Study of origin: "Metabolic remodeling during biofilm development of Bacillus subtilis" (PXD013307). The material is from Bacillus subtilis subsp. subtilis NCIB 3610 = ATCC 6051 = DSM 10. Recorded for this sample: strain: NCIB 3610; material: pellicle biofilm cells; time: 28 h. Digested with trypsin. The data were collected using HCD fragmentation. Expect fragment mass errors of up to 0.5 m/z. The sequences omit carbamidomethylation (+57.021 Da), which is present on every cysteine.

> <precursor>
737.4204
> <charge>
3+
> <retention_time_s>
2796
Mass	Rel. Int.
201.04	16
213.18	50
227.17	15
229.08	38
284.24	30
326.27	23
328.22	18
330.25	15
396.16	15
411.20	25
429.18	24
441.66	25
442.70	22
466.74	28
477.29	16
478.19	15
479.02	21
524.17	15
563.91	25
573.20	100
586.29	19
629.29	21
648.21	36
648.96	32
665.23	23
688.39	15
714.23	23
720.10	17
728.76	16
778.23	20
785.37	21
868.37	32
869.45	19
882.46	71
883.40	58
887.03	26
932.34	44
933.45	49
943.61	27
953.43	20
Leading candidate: STLLHLIHNDLAPAQGQILR (confident)
Modifications: none
Elemental formula: C98H164N30O28
Intensity explained: 40%
Bonds covered: 10 of 19
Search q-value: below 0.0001
Ions assigned:
201.04 y3++
441.66 y8++
477.29 y9++
524.17 a5
563.91 b10-H2O++
573.20 b10++
586.29 y5
629.29 b11++
648.21 y12++
665.23 b6
714.23 y6
778.23 b7
785.37 y7
882.46 y8
953.43 y9